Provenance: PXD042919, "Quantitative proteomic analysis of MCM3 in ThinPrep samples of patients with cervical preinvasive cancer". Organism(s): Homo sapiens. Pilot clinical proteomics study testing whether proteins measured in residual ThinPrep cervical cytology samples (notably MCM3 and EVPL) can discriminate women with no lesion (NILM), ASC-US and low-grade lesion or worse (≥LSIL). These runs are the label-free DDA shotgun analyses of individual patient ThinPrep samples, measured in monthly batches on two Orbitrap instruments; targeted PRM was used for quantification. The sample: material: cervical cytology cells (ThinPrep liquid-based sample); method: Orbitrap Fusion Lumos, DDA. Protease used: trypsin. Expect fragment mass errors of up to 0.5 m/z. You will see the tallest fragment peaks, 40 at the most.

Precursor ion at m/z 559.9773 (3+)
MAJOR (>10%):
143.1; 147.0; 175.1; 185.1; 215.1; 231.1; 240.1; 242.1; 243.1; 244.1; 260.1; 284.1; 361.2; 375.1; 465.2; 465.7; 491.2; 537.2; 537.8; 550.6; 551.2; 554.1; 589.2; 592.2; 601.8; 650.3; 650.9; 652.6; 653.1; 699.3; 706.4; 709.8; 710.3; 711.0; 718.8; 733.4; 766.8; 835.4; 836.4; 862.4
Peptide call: LKHPQAEEIEKDIK (confidence 99%)
Chemical formula: C74H124N20O24 | Calculated mass: 1676.9097 Da | Protein match: Envoplakin (EVPL, Q92817) | Location: 107-120 | Organism: Homo sapiens | Measured neutral mass: 1676.910 Da | Stretches of unproven order: L1-K2, A6-K11
Marked peaks: {"y2": 260.1, "b12 2+": 709.8, "y11 2+": 650.3, "b13 2+": 766.8, "b11 2+": 652.6, "y1": 147.0, "y12 2+": 718.8, "p-H2O 3+": 554.1, "b2": 242.1, "y10 2+": 601.8, "y9 2+": 537.8, "y3": 375.1, "b3-H2O": 361.2}